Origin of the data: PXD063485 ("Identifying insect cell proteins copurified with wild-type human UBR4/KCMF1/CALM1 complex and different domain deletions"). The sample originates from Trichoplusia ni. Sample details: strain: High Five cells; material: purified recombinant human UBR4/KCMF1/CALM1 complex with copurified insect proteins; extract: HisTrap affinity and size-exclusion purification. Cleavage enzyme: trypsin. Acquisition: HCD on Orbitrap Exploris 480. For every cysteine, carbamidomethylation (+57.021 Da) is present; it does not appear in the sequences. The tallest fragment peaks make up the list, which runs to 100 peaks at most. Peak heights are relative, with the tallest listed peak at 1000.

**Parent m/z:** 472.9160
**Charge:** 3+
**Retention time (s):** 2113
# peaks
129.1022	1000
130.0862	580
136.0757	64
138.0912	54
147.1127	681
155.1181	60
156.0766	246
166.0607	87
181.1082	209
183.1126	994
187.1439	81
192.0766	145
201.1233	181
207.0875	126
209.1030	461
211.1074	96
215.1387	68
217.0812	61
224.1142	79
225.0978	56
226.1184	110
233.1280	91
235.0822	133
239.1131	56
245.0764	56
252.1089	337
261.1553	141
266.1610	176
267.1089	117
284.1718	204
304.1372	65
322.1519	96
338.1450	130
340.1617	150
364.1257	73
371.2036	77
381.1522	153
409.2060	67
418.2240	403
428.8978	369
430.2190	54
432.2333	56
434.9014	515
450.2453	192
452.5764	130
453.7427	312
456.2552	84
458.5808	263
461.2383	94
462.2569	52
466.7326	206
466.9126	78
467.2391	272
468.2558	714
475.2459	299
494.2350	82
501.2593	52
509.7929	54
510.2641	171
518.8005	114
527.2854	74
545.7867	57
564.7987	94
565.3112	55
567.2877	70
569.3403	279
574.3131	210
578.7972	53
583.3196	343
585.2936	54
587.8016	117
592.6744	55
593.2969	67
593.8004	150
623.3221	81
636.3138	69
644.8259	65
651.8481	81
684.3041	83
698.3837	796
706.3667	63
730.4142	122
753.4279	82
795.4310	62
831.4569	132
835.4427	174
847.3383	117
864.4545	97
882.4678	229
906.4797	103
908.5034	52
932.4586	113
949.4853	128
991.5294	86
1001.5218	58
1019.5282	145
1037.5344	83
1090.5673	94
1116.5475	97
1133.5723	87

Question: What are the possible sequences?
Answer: (carb)-AHELIRADPSHK
Chance of being right: 0.85
Other possibilities: another sequence or form, 0.15

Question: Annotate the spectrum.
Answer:
y1-H2O 129.1022
y1-NH3 130.0862
y1 147.1127
a2 224.1142
y4-NH3++ 226.1184
b2 252.1089
y2-H2O 266.1610
y2 284.1718
internal PSH 322.1519
y3 371.2036
b3 381.1522
y11+++ 434.9014
y4-H2O 450.2453
y8-NH3++ 453.7427
internal IRAD 456.2552
y8++ 462.2569
b8-NH3++ 466.7326
precursor-H2O+++ 466.9126
precursor-NH3+++ 467.2391
y4 468.2558
b8++ 475.2459
b4 494.2350
y9-H2O++ 509.7929
y9++ 518.8005
b10++ 567.2877
y10-H2O++ 574.3131
y10++ 583.3196
y6-H2O 636.3138
y11++ 651.8481
y8-NH3 906.4797
b8-NH3 932.4586
b8 949.4853
b10-NH3 1116.5475
b10 1133.5723